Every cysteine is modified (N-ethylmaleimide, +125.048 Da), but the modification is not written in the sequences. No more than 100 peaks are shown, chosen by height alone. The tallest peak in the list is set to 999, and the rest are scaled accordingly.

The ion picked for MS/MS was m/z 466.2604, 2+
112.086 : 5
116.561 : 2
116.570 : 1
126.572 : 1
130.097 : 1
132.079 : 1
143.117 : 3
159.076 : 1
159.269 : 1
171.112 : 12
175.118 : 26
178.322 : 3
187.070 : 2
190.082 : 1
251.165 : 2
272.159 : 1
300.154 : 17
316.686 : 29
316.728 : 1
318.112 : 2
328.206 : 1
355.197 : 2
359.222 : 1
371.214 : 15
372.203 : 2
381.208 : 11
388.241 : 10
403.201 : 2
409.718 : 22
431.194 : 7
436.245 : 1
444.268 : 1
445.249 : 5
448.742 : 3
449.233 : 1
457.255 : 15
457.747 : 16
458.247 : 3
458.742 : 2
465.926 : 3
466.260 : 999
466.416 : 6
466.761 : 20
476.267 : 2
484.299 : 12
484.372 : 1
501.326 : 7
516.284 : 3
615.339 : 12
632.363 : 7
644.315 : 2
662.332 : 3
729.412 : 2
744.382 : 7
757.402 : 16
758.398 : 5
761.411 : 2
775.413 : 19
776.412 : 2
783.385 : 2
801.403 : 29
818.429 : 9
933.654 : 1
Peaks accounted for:
y1 175.12
y3 388.24
y4 501.33
y4++ 251.17
y5 632.36
y5++ 316.69
y6 761.41
y6++ 381.21
y7 818.43
y7++ 409.72
b2 171.11
b3 300.15
b4 431.19
b7 757.40
y3-NH3 371.21
y4-NH3 484.30
y5-NH3 615.34
y6-NH3 744.38
y6-H2O++ 372.20
y7-NH3 801.40
a2 143.12
a3 272.16
a4 403.20
parent-H2O++ 457.26
parent-NH3++ 457.75
parent++ 466.26
int. GE-CO 159.08
int. GE 187.07
int. GEM 318.11
immonium R-NH3 112.09
parent-NH3++ 13C 458.25
parent++ 13C 466.76
b7 13C 758.40
Peptide call: LGEMIGRR [99%]
Mass error: -0.7 ppm; Explained intensity: 95%; Bond coverage: 6 of 7; Neutral mass: 930.506 Da

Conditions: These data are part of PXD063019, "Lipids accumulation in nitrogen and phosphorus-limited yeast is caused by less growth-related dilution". The study's record names Yarrowia lipolytica and Rhodotorula toruloides. Experimental condition: strain: IFO0880; material: cells; method: label-free data-dependent acquisition, Orbitrap Fusion Lumos. Proteins were proteolysed with trypsin. The fragments were produced by HCD.